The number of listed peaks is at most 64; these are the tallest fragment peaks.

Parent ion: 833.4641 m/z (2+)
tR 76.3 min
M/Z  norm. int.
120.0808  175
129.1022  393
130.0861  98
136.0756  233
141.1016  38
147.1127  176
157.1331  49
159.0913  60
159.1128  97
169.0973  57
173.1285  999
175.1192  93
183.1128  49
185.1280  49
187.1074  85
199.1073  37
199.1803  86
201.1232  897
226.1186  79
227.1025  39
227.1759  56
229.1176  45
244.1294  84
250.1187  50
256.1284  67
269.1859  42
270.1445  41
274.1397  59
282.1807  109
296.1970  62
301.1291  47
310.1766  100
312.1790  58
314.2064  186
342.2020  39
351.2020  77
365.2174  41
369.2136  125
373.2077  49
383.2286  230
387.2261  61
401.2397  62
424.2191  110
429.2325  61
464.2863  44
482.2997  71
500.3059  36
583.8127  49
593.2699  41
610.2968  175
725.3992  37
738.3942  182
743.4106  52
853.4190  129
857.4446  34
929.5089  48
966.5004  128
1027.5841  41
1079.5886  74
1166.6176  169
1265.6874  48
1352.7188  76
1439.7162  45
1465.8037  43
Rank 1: SILSVSLLDKWNYK
Estimated confidence: 99%
Mass error: -0.1 ppm | Source protein: Uncharacterized protein (TDE_0843, Q73PF6) | Neutral mass: 1664.914 Da | Residues whose order the peaks leave open: S1-I2
Fragment ions:
* 129.10 = y1-H2O
* 130.09 = y1-NH3
* 136.08 = imm(Y)
* 147.11 = y1
* 159.09 = imm(W)
* 159.11 = internal SV-CO
* 169.10 = internal SV-H2O
* 173.13 = a2
* 183.11 = b2-H2O
* 187.11 = internal SV
* 199.18 = internal IL-CO
* 201.12 = b2
* 227.18 = internal IL
* 229.12 = internal LD
* 244.13 = internal DK
* 256.13 = internal SVS-H2O
* 274.14 = internal SVS
* 296.20 = b3-H2O
* 301.13 = internal WN
* 310.18 = y2
* 314.21 = b3
* 342.20 = internal LLD
* 383.23 = b4-H2O
* 387.23 = internal LSVS
* 401.24 = b4
* 424.22 = y3
* 429.23 = internal SLLD
* 482.30 = b5-H2O
* 500.31 = b5
* 583.81 = y9^2
* 593.27 = y4-NH3
* 610.30 = y4
* 738.39 = y5
* 853.42 = y6
* 966.50 = y7
* 1079.59 = y8
* 1166.62 = y9
* 1265.69 = y10
* 1352.72 = y11
* 1465.80 = y12

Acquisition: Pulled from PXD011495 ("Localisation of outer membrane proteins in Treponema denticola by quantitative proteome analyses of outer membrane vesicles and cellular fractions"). In terms of species, the sample is from Treponema denticola ATCC 35405. Cleaved with trypsin. Analysis was carried out on Q Exactive.